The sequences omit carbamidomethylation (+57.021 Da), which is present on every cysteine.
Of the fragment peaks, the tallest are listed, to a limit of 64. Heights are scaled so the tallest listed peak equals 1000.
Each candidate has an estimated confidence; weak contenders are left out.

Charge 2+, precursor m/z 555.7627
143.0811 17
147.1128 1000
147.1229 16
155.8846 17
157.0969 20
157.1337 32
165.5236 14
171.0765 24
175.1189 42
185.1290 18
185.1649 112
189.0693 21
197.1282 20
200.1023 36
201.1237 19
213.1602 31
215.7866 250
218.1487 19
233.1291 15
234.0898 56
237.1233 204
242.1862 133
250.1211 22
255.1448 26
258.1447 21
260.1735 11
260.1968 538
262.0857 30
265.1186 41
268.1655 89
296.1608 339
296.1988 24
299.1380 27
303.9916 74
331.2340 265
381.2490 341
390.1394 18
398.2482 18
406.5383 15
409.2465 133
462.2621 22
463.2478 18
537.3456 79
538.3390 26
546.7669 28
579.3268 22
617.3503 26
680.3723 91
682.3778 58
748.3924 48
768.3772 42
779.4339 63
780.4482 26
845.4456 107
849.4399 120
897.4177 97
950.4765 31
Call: CTTMEEVLK
P(correct): 0.99
Close rivals: n/a
Precursor error: +1.0 ppm
Matched intensity: 39%
Peak identities:
| m/z | ion |
|---|---|
| 147.1128 | y1 |
| 260.1968 | y2 |
| 242.1862 | y2-H2O |
| 849.4399 | y7 |
| 234.0898 | a2 |
| 748.3924 | y6 |
| 262.0857 | b2 |
| 617.3503 | y5 |

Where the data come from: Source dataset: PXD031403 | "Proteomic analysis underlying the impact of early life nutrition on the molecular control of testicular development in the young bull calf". The biological material was derived from Bos taurus. Testis tissue homogenized, digested with PreOmics iST kit; label-free DDA on Q Exactive HF-X with M-Class UPLC, C18 column, 85 min gradient. Sample details: material: testes parenchyma. Peptides were produced with trypsin as the protease. The spectra were recorded with HCD fragmentation.